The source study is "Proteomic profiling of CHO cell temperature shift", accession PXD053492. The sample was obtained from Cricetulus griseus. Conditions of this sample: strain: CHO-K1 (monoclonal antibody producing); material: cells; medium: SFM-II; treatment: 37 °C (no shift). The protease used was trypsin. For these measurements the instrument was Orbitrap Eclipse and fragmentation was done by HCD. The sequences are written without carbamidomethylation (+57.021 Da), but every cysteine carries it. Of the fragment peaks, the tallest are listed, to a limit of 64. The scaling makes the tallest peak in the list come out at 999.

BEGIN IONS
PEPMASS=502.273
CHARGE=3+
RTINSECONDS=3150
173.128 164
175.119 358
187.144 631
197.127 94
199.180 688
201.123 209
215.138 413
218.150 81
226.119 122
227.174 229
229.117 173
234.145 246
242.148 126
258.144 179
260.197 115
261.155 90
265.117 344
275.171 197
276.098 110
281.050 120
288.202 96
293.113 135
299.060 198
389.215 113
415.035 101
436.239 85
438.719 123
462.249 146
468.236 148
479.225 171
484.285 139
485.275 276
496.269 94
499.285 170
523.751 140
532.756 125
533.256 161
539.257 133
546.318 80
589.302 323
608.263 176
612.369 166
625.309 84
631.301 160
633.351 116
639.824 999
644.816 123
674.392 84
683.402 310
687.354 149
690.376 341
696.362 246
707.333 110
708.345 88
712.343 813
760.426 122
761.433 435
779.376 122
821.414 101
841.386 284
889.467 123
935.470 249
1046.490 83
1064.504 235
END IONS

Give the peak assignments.
234.145 y2; 462.249 y4; 935.470 y8; 468.236 y8++; 1064.504 y9; 532.756 y9++; 589.302 y10++; 639.824 y11++; 696.362 y12++; 227.174 b2; 1046.490 y9-H2O; 523.751 y9-H2O++; 631.301 y11-NH3++; 687.354 y12-H2O++; 199.180 a2; 496.269 parent-H2O+++; 533.256 y9++ isotope

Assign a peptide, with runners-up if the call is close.
LLTLESEKEEVSK
Confidence: 99%
Next best: none
Likely co-fragmented peptide: KAEIGIAMGSGTAVAK (3+, m/z 501.94): 218.150 y2; 499.285 b5; 612.369 b6; 633.351 y7; 683.402 b7; 690.376 y8; 821.414 y9